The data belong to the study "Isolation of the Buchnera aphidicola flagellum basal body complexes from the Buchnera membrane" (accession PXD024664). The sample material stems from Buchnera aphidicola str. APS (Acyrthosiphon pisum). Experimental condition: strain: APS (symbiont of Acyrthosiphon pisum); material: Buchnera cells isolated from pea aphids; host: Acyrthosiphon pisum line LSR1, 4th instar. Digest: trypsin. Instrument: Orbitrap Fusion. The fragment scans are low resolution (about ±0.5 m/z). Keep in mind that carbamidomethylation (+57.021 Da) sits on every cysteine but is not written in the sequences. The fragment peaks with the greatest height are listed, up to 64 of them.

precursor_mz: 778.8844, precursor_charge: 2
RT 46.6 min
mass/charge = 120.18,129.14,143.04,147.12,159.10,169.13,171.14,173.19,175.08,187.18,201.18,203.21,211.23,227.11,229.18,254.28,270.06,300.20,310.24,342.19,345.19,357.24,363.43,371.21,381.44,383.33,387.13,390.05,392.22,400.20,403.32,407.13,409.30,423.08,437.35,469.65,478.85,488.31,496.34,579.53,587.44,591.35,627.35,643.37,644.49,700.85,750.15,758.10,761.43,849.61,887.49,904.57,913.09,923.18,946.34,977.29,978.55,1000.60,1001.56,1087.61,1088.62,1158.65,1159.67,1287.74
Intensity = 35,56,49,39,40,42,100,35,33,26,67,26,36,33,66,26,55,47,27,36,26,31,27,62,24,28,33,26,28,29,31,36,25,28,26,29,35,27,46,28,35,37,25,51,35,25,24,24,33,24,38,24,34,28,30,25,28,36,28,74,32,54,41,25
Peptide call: VAVEASIEDFWYK, 99%
Mods: none; Molecular formula: C74H105N15O22; Monoisotopic mass: 1555.7559 Da; Precursor error: -1.0 ppm; Cleavages seen: 10 of 12; Protein: Transketolase (tkt, P57195); Precursor neutral mass: 1555.754 Da; Residues the ladder does not order: V1-A2, E8-D9
Matched peaks: 171.14 -> b2, 1087.61 -> y8, 129.14 -> y1-H2O, 1158.65 -> y9, 643.37 -> y4, 496.34 -> y3, 1159.67 -> y9 isotope, 159.10 -> imm(W), 147.12 -> y1, 887.49 -> y6, 1000.60 -> y7, 120.18 -> imm(F), 1088.62 -> y8 isotope, 1001.56 -> y7 isotope, 310.24 -> y2, 1287.74 -> y10